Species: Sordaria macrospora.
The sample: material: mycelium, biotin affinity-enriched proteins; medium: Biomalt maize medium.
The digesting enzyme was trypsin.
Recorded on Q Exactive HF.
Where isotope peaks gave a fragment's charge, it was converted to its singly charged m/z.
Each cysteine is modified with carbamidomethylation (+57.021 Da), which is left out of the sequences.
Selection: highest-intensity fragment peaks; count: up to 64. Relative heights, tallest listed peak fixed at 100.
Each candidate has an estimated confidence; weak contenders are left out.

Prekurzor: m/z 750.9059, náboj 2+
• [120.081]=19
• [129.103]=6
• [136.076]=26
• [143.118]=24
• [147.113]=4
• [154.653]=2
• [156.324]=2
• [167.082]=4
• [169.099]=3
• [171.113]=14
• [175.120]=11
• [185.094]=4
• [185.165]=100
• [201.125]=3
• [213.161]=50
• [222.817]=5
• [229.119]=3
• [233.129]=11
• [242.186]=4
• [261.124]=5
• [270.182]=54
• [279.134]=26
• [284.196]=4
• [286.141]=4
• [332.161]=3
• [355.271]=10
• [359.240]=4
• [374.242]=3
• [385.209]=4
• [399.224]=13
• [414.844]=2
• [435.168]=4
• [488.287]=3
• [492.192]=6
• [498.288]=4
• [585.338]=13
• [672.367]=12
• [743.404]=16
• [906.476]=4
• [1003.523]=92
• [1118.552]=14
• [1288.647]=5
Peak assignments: 175.120 y1, 359.240 y3, 488.287 y4, 585.338 y5, 672.367 y6, 743.404 y7, 906.476 y8, 1003.523 y9, 1118.552 y10, 1288.647 y12, 213.161 b2, 270.182 b3, 498.288 b5, 185.165 a2, 242.186 a3, 143.118 internal LG-CO, 167.082 internal SP-H2O, 171.113 internal LG, 185.094 internal SP, 201.125 internal LD-CO, 229.119 internal LD, 233.129 internal PY-CO, 261.124 internal PY, 284.196 internal LGL, 286.141 internal GLD, 332.161 internal PYA, 399.224 internal LGLD, 136.076 immonium Y
Possible sequences:
1. VLGLDPYASPEIAR: confident
Elemental formula: C68H109N17O21
Calculated mass: 1499.7984 Da
Mass error: -0.8 ppm
Share of listed intensity explained: 84%
Bonds covered: 11 of 13
Protein's organism: Sordaria macrospora